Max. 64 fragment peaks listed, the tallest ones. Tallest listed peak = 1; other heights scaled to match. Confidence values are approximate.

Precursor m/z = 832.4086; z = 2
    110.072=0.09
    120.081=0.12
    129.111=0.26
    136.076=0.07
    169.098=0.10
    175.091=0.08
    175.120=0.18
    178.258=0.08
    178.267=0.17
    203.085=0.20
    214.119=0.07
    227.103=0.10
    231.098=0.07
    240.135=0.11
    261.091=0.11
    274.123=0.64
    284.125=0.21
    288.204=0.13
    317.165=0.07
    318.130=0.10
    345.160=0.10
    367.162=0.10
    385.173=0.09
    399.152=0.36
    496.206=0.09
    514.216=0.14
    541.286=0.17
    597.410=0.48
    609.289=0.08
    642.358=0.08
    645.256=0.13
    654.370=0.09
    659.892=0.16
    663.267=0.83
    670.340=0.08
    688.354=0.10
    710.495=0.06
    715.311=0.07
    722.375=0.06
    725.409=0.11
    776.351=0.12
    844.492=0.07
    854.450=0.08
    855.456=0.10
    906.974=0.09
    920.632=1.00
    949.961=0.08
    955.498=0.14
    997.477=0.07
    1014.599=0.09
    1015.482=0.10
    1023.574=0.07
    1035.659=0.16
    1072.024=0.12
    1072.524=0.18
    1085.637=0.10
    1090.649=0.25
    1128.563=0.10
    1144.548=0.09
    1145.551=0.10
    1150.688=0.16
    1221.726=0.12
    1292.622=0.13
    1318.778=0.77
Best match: TTDVTGIVTLPEGTEM (confidence 0.85)
Mods: none; Calculated mass: 1662.8022 Da; Cleavages seen: 4 of 15; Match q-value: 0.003
What each peak is:
663.267 y6
645.256 y6-H2O
776.351 y7
261.091 y2-H2O
688.354 b7
318.130 b3
1128.563 y11-H2O
670.340 b7-H2O

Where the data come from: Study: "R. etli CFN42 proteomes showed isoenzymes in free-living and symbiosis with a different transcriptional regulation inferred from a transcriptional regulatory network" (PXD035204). The sample under study is from Rhizobium etli CFN 42. The sample: strain: CFN42; material: free-living cells; setting: free-living culture; time: 6 h growth; medium: minimal medium with ammonium chloride and succinate. Protease used: trypsin. Mass spectrometer: LTQ. Fragmentation method: HCD.